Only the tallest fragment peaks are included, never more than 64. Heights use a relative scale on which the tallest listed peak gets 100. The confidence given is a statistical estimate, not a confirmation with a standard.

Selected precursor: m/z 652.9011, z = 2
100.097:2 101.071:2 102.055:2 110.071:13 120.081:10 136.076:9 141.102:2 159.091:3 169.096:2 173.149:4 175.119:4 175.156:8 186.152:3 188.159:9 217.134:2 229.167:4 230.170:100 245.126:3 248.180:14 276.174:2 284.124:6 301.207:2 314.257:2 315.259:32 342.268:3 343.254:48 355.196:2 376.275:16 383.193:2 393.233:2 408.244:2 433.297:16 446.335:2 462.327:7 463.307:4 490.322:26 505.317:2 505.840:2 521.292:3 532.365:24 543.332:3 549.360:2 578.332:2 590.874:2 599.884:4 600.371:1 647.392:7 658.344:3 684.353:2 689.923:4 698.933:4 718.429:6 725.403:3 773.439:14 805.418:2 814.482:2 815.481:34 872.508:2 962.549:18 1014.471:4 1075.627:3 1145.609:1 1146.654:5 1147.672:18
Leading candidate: (+229.16)-IFPADVGK(+229.16) (prob. 0.99)
Intensity explained: 69%; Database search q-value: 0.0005; From protein: Sushi domain-containing protein (LOC519737, A0A3Q1LSC6); Protein positions: 51-58; Stretches of unproven order: none
What each peak is:
230.170 → whole tag
343.254 → b1
815.481 → y6
315.259 → a1
490.322 → b2
532.365 → y3
962.549 → y7
433.297 → y2
376.275 → y1
773.439 → b5
120.081 → imm F
647.392 → y4
462.327 → a2
284.124 → int PAD
718.429 → y5
245.126 → int FP
872.508 → b6
169.096 → int PA
408.244 → y6^2
383.193 → int PADV
141.102 → int PA-28
217.134 → int FP-28

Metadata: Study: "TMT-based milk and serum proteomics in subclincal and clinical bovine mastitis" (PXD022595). The sample originates from Bos taurus. enzyme=trypsin. Mass spectrometer used: Q Exactive.